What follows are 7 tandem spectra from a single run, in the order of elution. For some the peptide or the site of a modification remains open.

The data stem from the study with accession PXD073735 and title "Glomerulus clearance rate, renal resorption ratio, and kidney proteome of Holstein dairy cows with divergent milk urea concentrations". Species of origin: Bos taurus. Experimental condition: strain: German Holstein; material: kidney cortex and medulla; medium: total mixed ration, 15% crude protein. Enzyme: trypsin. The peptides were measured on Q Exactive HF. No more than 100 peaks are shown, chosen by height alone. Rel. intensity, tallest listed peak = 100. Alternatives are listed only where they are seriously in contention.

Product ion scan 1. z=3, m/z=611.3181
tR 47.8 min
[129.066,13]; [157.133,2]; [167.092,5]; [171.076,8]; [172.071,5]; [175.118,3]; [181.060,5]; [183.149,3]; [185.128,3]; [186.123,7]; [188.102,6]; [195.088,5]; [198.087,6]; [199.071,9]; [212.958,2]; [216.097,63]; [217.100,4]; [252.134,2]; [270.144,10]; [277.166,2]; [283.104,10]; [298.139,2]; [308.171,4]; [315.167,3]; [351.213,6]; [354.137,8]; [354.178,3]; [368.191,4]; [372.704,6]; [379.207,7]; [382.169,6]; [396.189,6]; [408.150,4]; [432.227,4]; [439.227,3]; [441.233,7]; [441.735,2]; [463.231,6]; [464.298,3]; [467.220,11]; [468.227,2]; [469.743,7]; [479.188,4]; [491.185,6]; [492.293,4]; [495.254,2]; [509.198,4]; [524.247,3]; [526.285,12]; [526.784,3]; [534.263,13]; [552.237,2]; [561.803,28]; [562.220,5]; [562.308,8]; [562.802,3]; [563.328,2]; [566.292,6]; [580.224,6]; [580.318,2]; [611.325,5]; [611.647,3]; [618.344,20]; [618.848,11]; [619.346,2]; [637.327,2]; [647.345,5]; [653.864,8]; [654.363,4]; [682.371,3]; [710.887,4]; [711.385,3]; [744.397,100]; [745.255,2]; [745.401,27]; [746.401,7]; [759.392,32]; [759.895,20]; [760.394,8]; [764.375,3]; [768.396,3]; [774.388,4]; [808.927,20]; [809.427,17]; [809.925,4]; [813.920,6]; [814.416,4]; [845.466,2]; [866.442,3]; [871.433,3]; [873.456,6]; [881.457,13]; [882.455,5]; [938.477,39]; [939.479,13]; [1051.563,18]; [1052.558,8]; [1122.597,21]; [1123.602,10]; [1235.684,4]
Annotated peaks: y1 (175.118); y6 (534.263); y7 (647.345); y8 (744.397); y8²⁺ (372.704); y9 (881.457); y9²⁺ (441.233); y10 (938.477); y10²⁺ (469.743); y11 (1051.563); y11²⁺ (526.285); y12 (1122.597); y12²⁺ (561.803); y13 (1235.684); y13²⁺ (618.344); y14²⁺ (653.864); y15²⁺ (682.371); y16²⁺ (710.887); y17²⁺ (759.392); y18²⁺ (808.927); b2 (216.097); b3 (315.167); y9-H2O²⁺ (432.227); b2-H2O (198.087); b2-NH3 (199.071); b3-NH3 (298.139); b6-NH3 (509.198); a2 (188.102); internal-GA (129.066); internal-AI-CO (157.133); internal-GH-CO (167.092); internal-AI (185.128); internal-GH (195.088); internal-N(-nh3)GGA (283.104); internal-LGH (308.171); internal-ALGH (379.207); b2 13C (217.100); y9²⁺ 13C (441.735); y11²⁺ 13C (526.784); y12²⁺ 13C (562.308); y13²⁺ 13C (618.848); y13²⁺ 13C2 (619.346); y14²⁺ 13C (654.363); y16²⁺ 13C (711.385); y8 13C (745.401); y8 13C2 (746.401); y17²⁺ 13C (759.895); y17²⁺ 13C2 (760.394); y18²⁺ 13C (809.427); y18²⁺ 13C2 (809.925); y9 13C (882.455); y10 13C (939.479); y11 13C (1052.558); y12 13C (1123.602)
Rank 1: TNVN(-nh3)GGAIALGHPLAGSGSR (more likely than not)
Observed mass: 1830.932 Da

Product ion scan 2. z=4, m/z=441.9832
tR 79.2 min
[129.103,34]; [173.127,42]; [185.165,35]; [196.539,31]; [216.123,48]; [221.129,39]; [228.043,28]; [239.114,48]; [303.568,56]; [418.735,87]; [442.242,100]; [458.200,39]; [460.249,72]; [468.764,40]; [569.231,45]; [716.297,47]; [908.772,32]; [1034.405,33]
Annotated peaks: y4 (460.249); y7²⁺ (418.735); b2 (239.114); b5 (569.231); b6 (716.297); y4-H2O (442.242)
Rank 1: THSDQFLVTFKEVGR via the M+1 peak (highly likely)
Calculated mass: 1762.9002 Da
Explained intensity: 47%
Observed mass: 1763.904 Da (M+1 peak)

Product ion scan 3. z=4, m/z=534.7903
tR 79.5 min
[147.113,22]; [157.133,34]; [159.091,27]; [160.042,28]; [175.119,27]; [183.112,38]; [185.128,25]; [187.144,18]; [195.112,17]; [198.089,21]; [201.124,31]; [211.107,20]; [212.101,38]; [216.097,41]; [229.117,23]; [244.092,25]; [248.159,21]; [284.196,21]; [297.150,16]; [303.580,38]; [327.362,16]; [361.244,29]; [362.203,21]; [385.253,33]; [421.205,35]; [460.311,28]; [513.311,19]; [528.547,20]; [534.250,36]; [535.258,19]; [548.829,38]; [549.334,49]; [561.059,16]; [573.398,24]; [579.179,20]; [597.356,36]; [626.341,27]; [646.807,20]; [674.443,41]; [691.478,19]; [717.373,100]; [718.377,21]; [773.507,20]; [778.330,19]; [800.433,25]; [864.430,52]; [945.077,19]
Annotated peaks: y1 (147.113); y2 (248.159); y3 (361.244); y4 (460.311); y5 (573.398); y6 (674.443); y7 (773.507); y10²⁺ (548.829); y11²⁺ (597.356); b2 (229.117); b2-H2O (211.107); a2 (201.124); internal-PPPE (421.205); immonium W (159.091); y10²⁺ 13C (549.334)
Rank 1: EVSQPNWTPPPEVTLVLTK via the M+1 peak (almost certain)
Calculated mass: 2134.1310 Da
Explained intensity: 33%
Observed mass: 2135.132 Da (M+1 peak)

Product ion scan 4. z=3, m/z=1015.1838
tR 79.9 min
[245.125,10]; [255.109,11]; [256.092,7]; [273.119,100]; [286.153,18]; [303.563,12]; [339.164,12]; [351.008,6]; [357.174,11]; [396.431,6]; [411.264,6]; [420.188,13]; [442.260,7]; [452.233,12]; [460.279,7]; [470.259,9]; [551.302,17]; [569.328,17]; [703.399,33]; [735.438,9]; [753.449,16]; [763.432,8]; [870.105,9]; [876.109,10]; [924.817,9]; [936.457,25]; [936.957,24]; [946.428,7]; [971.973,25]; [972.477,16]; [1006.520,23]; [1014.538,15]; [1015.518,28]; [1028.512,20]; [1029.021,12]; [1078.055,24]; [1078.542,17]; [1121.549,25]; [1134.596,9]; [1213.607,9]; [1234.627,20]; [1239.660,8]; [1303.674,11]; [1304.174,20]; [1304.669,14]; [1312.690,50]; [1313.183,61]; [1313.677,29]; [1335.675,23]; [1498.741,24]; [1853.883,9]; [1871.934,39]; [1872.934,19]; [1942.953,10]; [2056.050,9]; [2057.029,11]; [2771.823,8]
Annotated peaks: y6 (703.399); y17 (1871.934); y17²⁺ (936.457); y18 (1942.953); y18²⁺ (971.973); y19 (2056.050); y19²⁺ (1028.512); y20²⁺ (1078.055); y21²⁺ (1134.596); y25²⁺ (1312.690); b3 (273.119); b4 (420.188); y17-H2O (1853.883); y25-H2O²⁺ (1303.674); y25-NH3²⁺ (1304.174); b3-H2O (255.109); b3-NH3 (256.092); a3 (245.125); internal-PTGT (357.174); internal-PTGTI (470.259); internal-PTGTIV (569.328); y17²⁺ 13C (936.957); y18²⁺ 13C (972.477); y19²⁺ 13C (1029.021); y25-NH3²⁺ 13C (1304.669); y25²⁺ 13C (1313.183); y25²⁺ 13C2 (1313.677); y17 13C (1872.934)
Rank 1: NSAFPTGTIVLAPSGWTTHSISN(deam)GEKLEK (more likely than not)
Observed mass: 3042.530 Da

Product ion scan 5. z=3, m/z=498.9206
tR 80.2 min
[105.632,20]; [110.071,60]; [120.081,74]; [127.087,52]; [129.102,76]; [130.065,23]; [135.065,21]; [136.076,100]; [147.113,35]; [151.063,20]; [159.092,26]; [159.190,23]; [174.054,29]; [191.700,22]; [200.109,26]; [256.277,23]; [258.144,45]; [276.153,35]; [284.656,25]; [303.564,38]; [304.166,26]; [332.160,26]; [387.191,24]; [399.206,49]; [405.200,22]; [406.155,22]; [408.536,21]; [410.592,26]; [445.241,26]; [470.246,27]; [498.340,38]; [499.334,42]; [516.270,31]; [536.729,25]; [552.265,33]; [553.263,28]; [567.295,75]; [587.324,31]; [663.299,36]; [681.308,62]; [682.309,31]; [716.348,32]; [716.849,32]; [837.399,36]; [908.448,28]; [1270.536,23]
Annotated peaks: y1 (147.113); y2 (276.153); y3 (405.200); y4 (552.265); y5 (681.308); y7 (837.399); y8 (908.448); b2 (332.160); b3 (445.241); b5 (587.324); y1-H2O (129.102); y2-H2O (258.144); y2-NH3²⁺ (130.065); y3-H2O (387.191); y5-H2O (663.299); a2 (304.166); immonium F (120.081); immonium W (159.092); y5 13C (682.309)
Rank 1: W(diox)LLAAAGVEFEEK (highly likely)
Calculated mass: 1493.7402 Da
Precursor mass error: -0.2 ppm
Explained intensity: 43%
Observed mass: 1493.740 Da

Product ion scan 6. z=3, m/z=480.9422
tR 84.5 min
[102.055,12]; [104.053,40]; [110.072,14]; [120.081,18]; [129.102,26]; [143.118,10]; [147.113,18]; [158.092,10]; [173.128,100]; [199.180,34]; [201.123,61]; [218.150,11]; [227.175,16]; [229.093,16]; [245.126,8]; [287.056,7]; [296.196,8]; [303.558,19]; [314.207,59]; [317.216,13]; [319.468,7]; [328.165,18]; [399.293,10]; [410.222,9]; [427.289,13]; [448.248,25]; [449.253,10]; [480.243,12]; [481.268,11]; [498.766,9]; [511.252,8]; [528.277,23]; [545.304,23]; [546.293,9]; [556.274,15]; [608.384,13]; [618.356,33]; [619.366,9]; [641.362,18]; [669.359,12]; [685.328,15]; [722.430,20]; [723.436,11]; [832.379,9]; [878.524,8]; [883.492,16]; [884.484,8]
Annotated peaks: y1 (147.113); y2 (218.150); y3 (317.216); y5 (528.277); y6 (641.362); y8 (883.492); b2 (201.123); b3 (314.207); b4 (427.289); y1-H2O (129.102); y5-NH3 (511.252); y9-H2O²⁺ (498.766); b3-H2O (296.196); b6-H2O (669.359); a2 (173.128); internal-LI-CO (199.180); internal-LI (227.175); immonium E (102.055); immonium M (104.053)
Rank 1: TVLIMELIN(-nh3)NVAK (less likely); alternatively TVLIMELINN(-nh3)VAK (less likely)
Observed mass: 1439.805 Da

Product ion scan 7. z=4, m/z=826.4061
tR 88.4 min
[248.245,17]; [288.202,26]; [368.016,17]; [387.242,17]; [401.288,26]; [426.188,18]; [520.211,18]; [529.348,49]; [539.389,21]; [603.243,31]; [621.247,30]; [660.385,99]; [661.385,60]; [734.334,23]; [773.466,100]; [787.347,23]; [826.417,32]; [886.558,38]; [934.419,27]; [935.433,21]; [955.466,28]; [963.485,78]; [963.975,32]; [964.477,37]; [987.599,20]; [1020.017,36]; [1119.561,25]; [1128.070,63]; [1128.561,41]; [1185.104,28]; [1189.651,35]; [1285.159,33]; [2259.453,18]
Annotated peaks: y2 (288.202); y3 (401.288); y4 (529.348); y5 (660.385); y6 (773.466); y6²⁺ (387.242); y7 (886.558); y8 (987.599); y10 (1189.651); y16²⁺ (963.485); y17²⁺ (1020.017); y19²⁺ (1128.070); b6 (621.247); b7 (734.334); b9 (934.419); y19-NH3²⁺ (1119.561); b6-H2O (603.243); b8-H2O (787.347); y5 13C (661.385)
Rank 1: TAFDDAIAELDTLNEDSYKDSTLIMQLLR via the M+1 peak (more likely than not); alternatively TAFDDAIAELDTLN(deam)EDSYKDSTLIMQLLR (less likely)
Observed mass: 3301.595 Da (M+1 peak)